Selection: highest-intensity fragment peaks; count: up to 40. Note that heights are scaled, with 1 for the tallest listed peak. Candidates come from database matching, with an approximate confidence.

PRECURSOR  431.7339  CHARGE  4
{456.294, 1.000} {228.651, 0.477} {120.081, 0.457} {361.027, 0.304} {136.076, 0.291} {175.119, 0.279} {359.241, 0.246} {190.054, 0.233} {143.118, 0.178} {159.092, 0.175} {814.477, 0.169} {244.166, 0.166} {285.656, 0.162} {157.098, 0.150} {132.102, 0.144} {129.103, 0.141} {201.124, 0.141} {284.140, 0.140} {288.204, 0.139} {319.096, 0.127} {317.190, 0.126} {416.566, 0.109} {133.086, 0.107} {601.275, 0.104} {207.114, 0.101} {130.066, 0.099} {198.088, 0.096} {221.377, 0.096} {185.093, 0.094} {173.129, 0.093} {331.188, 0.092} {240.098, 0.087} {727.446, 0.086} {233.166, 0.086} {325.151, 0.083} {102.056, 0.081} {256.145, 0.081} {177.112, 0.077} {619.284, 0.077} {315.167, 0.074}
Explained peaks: 157.10 SP-CO internal, 159.09 immonium W, 173.13 a2, 175.12 y1, 185.09 SP internal, 201.12 b2, 228.65 y4 2+, 256.15 PW-CO internal, 284.14 PW internal, 288.20 y2, 315.17 b3, 359.24 y3, 456.29 y4, 727.45 y7, 814.48 y8
Match: ISNPWQSPSGTLPALR [high, 99%]
Formula: C77H122N22O23; Calculated monoisotopic mass: 1722.9053 Da; Cleavages seen: 8 of 15; Species: Homo sapiens

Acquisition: Organism(s): Homo sapiens. The sample: material: kidney tissue; method: LC-MS/MS, Q Exactive HF. enzyme=trypsin. For these spectra the fragmentation method was HCD.